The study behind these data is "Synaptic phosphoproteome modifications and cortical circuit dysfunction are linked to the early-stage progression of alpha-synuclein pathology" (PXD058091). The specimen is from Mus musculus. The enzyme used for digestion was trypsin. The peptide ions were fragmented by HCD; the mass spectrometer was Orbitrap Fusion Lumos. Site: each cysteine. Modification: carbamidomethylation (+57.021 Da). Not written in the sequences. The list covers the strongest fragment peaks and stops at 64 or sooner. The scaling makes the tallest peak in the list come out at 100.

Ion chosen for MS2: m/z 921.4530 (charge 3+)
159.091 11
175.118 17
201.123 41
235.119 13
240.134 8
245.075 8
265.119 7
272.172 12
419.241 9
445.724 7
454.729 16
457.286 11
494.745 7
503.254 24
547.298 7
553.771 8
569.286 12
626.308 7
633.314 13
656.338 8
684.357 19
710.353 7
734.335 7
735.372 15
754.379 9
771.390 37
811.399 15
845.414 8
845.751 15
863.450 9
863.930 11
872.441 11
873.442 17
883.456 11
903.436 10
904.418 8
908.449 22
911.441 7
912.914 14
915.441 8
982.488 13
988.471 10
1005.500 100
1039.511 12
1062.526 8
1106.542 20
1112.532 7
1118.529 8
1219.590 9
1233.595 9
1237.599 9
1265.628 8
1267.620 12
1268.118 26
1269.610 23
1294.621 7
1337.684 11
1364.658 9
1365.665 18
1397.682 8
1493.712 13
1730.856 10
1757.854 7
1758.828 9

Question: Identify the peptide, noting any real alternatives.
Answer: DLPSSRPGTAGPTGAQYTPHSHQFPR
Probability correct: 0.99

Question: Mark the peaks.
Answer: 175.118 -> y1, 201.123 -> a2, 235.119 -> int. PH, 265.119 -> int. YT, 272.172 -> y2, 419.241 -> y3, 445.724 -> y7-H2O^2+, 454.729 -> y7^2+, 494.745 -> y8-NH3^2+, 503.254 -> y8^2+, 547.298 -> y4, 553.771 -> y9^2+, 626.308 -> y10-H2O^2+, 656.338 -> b6, 684.357 -> y5, 734.335 -> int. PHSHQF, 735.372 -> b7-H2O, 771.390 -> y6, 845.414 -> y24^3+, 845.751 -> y24^3+ isotope, 883.456 -> a9, 908.449 -> y7, 911.441 -> b9, 915.441 -> prec-H2O^3+, 982.488 -> b10, 988.471 -> y8-NH3, 1005.500 -> y8, 1039.511 -> b11, 1106.542 -> y9, 1219.590 -> b13-H2O, 1237.599 -> b13, 1267.620 -> y24^2+, 1268.118 -> y24^2+ isotope, 1269.610 -> y10, 1294.621 -> b14, 1337.684 -> a15, 1365.665 -> b15, 1397.682 -> y11, 1493.712 -> b16, 1757.854 -> b18